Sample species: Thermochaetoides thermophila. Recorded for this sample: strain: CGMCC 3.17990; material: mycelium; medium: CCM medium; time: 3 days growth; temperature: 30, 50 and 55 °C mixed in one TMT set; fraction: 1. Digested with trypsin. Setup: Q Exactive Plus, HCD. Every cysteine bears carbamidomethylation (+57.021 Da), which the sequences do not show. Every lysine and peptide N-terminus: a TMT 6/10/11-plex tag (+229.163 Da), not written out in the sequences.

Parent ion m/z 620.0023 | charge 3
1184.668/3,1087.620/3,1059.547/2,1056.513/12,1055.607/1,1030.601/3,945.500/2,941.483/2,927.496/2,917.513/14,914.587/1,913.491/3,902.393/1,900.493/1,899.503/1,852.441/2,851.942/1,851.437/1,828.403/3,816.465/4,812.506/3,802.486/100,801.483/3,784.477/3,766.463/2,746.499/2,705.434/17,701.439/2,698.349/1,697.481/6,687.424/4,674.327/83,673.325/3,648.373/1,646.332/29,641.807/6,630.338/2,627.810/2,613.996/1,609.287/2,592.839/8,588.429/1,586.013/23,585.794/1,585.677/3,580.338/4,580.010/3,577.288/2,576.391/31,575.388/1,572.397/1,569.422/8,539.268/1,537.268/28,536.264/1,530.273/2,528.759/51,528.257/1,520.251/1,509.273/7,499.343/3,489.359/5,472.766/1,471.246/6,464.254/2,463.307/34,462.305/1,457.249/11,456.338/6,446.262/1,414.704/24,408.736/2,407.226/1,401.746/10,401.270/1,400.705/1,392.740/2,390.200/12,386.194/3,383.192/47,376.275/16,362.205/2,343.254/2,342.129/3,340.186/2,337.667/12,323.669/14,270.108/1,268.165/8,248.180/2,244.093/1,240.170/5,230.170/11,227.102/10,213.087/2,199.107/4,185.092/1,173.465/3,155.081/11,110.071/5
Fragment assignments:
802.486  y5
674.327  b3
528.759  b7 2+
383.192  int. PGLD
463.307  y2
576.391  y3
646.332  a3
537.268  b2
414.704  b5 2+
705.434  y4
376.275  y1
917.513  y6
337.667  b3 2+
1056.513  b7
390.200  b1
230.170  intact tag
155.081  int. PG
401.746  y5 2+
227.102  int. PE
268.165  int. PGL
592.839  y9 2+
509.273  a2
641.807  b9 2+
471.246  b6 2+
110.071  immonium H
199.107  int. PE-CO
687.424  y4-H2O
342.129  int. DPE
1030.601  y7
386.194  b4 2+
913.491  a6
1087.620  y8
784.477  y5-H2O
1184.668  y9
828.403  b5
340.186  int. PEL
362.205  a1
941.483  b6
609.287  int. PGLDPE
577.288  b8 2+
392.740  y5-H2O 2+
213.087  int. DP
613.996  p-H2O 3+
185.092  int. DP-CO
698.349  b10 2+
900.493  y6-NH3
899.503  y6-H2O
Potential peptides:
#1 CFHPGLDPELSK 99%
Molecular formula: C78[13C]8H134N18[15N]2O23S
Precursor error: -0.5 ppm
Backbone bonds with an ion: 11 of 11
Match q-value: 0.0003
From protein: Protein-lysine N-methyltransferase EFM4 (EFM4, G0S6J0)
Position in protein: 741-752
Neutral mass: 1856.985 Da